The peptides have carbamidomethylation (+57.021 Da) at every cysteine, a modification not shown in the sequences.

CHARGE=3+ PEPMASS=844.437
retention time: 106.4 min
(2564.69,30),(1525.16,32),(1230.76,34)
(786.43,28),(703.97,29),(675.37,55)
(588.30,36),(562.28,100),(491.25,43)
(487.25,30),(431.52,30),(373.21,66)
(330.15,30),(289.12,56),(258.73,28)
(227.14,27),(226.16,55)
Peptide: (+42.01)-YTIAALLSPYSYSTTAVVTNPKE
Reliability: tentative, 40%
Lower-ranked matches: none found
Measured neutral mass: 2530.289 Da
Assigned peaks: 562.28 b5, 373.21 y3, 289.12 b2-H2O, 675.37 b6, 226.16 internal PK, 491.25 b4, 588.30 y5, 487.25 y4, 786.43 y7

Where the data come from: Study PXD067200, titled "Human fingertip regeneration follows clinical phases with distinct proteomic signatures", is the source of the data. In terms of species, the sample is from Homo sapiens. Enzyme: trypsin. The measurements were made on Q Exactive HF.